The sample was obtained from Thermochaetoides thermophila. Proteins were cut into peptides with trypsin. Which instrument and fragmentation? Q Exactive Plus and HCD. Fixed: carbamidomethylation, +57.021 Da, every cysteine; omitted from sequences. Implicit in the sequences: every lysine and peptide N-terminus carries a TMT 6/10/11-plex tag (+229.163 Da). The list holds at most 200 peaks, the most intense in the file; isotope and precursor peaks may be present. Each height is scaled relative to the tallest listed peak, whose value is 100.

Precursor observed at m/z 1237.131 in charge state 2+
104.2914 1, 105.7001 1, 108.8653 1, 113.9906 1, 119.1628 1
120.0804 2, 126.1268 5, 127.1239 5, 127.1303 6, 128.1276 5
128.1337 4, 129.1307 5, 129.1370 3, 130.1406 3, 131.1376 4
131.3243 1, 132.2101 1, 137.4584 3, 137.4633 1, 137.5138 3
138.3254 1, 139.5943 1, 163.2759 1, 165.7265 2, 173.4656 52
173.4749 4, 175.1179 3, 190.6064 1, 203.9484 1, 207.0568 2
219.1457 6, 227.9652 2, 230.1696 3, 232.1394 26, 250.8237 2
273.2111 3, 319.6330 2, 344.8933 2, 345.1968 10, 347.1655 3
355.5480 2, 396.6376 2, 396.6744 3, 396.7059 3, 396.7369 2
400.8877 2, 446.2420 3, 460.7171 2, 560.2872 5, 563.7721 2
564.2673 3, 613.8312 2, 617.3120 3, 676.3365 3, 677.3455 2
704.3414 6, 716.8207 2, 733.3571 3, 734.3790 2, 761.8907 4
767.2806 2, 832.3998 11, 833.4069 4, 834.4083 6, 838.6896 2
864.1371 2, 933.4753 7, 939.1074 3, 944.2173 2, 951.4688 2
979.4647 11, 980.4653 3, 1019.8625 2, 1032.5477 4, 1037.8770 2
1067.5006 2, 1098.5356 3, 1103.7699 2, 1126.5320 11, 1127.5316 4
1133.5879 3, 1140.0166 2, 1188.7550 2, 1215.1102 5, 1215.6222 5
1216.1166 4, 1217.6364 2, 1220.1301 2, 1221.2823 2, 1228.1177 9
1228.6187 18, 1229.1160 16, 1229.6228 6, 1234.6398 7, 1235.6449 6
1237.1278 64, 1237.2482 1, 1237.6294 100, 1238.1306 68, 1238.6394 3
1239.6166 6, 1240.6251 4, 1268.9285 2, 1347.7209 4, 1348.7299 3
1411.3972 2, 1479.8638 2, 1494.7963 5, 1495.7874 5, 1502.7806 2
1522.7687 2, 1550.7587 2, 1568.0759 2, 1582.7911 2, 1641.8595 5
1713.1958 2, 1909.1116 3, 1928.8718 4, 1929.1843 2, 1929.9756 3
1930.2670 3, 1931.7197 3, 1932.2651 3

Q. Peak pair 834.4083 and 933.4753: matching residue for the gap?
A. gap=99.0670; residue=valine (V); residue mass=99.0684

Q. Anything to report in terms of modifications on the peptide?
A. None to report.

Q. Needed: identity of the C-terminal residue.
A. Arginine, i.e. R.

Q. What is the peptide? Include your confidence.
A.
  DTNGSQFFITTVVTSWLDGR (secure)

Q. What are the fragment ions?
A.
imm. F: 120.0804
tag reporter: 126.1268
tag reporter: 127.1239
tag reporter: 127.1303
tag reporter: 128.1276
tag reporter: 128.1337
tag reporter: 129.1307
tag reporter: 129.1370
tag reporter: 130.1406
tag reporter: 131.1376
y1+: 175.1179
cleaved tag: 230.1696
y2+: 232.1394
b1+: 345.1968
y3+: 347.1655
b2+: 446.2420
b3+: 560.2872
b4+: 617.3120
b5+: 704.3414
y6+: 733.3571
b6+: 832.3998
b6+ 13C: 833.4069
y7+: 834.4083
y8+: 933.4753
a7+: 951.4688
b7+: 979.4647
b7+ 13C: 980.4653
y9+: 1032.5477
a8+: 1098.5356
b8+: 1126.5320
b8+ 13C: 1127.5316
y10+: 1133.5879
precursor-H2O++: 1228.1177
precursor-NH3++: 1228.6187
precursor-NH3++ 13C: 1229.1160
precursor-NH3++ 13C2: 1229.6228
y11+: 1234.6398
y11+ 13C: 1235.6449
precursor++: 1237.1278
precursor++ 13C: 1237.6294
precursor++ 13C2: 1238.1306
precursor++ 13C3: 1238.6394
b9+: 1239.6166
b9+ 13C: 1240.6251
y12+: 1347.7209
y12+ 13C: 1348.7299
y13+: 1494.7963
y13+ 13C: 1495.7874
b12-H2O+: 1522.7687
y14+: 1641.8595

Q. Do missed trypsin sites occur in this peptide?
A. It has none.

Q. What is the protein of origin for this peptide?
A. Peptidyl-prolyl cis-trans isomerase (CTHT_0027920, G0S7F1, Chaetomium thermophilum), residues 137 to 156.

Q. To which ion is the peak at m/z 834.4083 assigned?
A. m/z 834.4083 is y7+: the last 7 residues (TSWLDGR), charge 1+.